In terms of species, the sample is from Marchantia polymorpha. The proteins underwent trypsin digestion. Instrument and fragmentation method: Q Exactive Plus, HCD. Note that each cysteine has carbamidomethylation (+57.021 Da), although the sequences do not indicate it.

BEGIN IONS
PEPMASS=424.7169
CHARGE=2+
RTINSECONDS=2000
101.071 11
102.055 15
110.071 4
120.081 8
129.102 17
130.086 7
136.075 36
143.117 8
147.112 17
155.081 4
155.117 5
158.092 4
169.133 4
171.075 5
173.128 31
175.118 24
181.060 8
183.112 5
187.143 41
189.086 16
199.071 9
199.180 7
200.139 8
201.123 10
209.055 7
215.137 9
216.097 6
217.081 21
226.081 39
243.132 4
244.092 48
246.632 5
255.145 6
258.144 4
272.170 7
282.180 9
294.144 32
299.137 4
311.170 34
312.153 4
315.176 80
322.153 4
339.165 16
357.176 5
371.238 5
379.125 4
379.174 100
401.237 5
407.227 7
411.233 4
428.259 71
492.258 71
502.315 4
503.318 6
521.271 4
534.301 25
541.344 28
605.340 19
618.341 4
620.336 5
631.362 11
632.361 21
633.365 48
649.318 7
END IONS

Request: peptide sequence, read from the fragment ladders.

In neutral form, the 2+ precursor at m/z 424.7169 has a mass of 847.419 Da.

y series, C-terminal end first, starting from the mass of water plus a proton (19.018):
y1 175.118: +156.100 = R
y2 322.153: +147.035 = M(+15.99)
y3 379.174: +57.021 = G
y4 492.258: +113.084 = L/I
y5 605.340: +113.082 = L/I
Delta mass, final y ion to intact peptide (MH+): 243.09 = a gap that may be D + Q, or E + N, or G + W (this step gives no order)

b series, read from the N-terminus, beginning at a proton (1.007):
b2 244.092: +243.085 = a gap that may be D + Q, or E + N, or G + W (this step gives no order)
b3 357.176: +113.084 = L/I

The steps fix [243.085 Da]LLGM(+15.99)R, where a mass stands for residues that they leave open. Leu and Ile weigh the same, so both are written L.

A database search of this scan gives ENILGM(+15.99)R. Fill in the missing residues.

Gap 243.085 -> EN (243.086)
Calculated mass 847.422 Da; observed 847.419 Da.

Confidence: 0.99
Fragment matches: a1 at 102.055; y1-NH3 at 158.092; y1 at 175.118; a2 at 216.097; b2-H2O at 226.081; b2 at 244.092; y4²⁺ at 246.632; y3-CH4SO at 315.176; y2 at 322.153; b3-H2O at 339.165; b3 at 357.176; y3 at 379.174; y4-CH4SO at 428.259; y4 at 492.258; y5-CH4SO at 541.344; y5 at 605.340